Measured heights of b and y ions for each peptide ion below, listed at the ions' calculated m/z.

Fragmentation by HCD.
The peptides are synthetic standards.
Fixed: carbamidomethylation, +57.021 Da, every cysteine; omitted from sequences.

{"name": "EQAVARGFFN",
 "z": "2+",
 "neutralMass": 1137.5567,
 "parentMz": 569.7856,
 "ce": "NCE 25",
 "mass_to_charge": [133.06, 258.11, 280.13, 329.15, 405.72, 427.20, 428.21, 430.22, 441.24, 484.22, 503.76, 505.26, 640.32, 655.35, 711.36, 712.37, 810.43, 859.44, 881.46, 1006.51],
 "intensity": [569, 290, 390, 150, 50, 20, 40, 30, 60, 30, 40, 30, 200, 40, 999, 290, 440, 200, 979, 160],
 "ann": ["y1", "b2", "y2", "b3", "y7²⁺", "y3", "b4", "b8²⁺", "y8²⁺", "y4", "b9²⁺", "y9²⁺", "y5", "b6", "y6", "b7", "y7", "b8", "y8", "b9"]}

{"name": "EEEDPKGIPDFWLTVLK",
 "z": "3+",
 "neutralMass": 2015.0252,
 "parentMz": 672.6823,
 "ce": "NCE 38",
 "mass_to_charge": [147.11, 259.09, 260.20, 359.27, 460.31, 503.16, 511.29, 559.82, 573.40, 759.48, 785.33, 898.42, 906.54, 1021.57, 1110.49, 1118.62, 1288.73],
 "intensity": [719, 220, 999, 430, 879, 40, 150, 120, 919, 599, 170, 220, 360, 240, 70, 320, 60],
 "ann": ["y1", "b2", "y2", "y3", "y4", "b4", "y8²⁺", "y9²⁺", "y5", "y6", "b7", "b8", "y7", "y8", "b10", "y9", "y11"]}

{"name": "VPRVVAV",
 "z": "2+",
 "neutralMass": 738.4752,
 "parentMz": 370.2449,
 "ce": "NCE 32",
 "mass_to_charge": [118.09, 189.12, 197.13, 226.65, 276.19, 320.71, 353.23, 452.30, 543.36, 551.37, 622.40, 640.41],
 "intensity": [450, 240, 10, 100, 30, 40, 270, 539, 110, 509, 460, 999],
 "ann": ["y1", "y2", "b2", "b4²⁺", "b5²⁺", "y6²⁺", "b3", "b4", "y5", "b5", "b6", "y6"]}

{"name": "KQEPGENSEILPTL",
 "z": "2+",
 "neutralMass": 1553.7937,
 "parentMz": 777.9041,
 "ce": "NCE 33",
 "mass_to_charge": [132.10, 233.15, 257.16, 330.20, 386.20, 435.70, 443.29, 500.22, 540.28, 556.76, 669.32, 783.36, 870.40, 999.44, 1112.52, 1225.61],
 "intensity": [10, 300, 20, 999, 80, 10, 80, 20, 10, 20, 40, 30, 20, 140, 160, 220],
 "ann": ["y1", "y2", "b2", "y3", "b3", "b8²⁺", "y4", "b9²⁺", "b5", "b10²⁺", "b6", "b7", "b8", "b9", "b10", "b11"]}

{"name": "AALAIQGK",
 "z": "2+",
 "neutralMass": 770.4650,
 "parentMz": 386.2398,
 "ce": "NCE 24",
 "mass_to_charge": [143.08, 147.11, 204.13, 256.17, 315.20, 327.20, 332.19, 350.72, 445.28, 516.31, 629.40, 700.44],
 "intensity": [390, 10, 110, 210, 290, 60, 200, 20, 529, 999, 829, 110],
 "ann": ["b2", "y1", "y2", "b3", "y6²⁺", "b4", "y3", "y7²⁺", "y4", "y5", "y6", "y7"]}

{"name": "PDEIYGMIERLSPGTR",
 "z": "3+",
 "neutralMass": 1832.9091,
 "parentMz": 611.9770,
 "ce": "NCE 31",
 "mass_to_charge": [175.12, 213.09, 342.13, 393.73, 430.24, 455.21, 514.80, 580.32, 608.83, 618.28, 630.36, 690.36, 746.90, 811.42, 868.94],
 "intensity": [30, 200, 320, 30, 30, 90, 30, 40, 390, 20, 20, 999, 390, 609, 839],
 "ann": ["y1", "b2", "b3", "y7²⁺", "y4", "b4", "y9²⁺", "y10²⁺", "y11²⁺", "b5", "y6", "y12²⁺", "y13²⁺", "y14²⁺", "y15²⁺"]}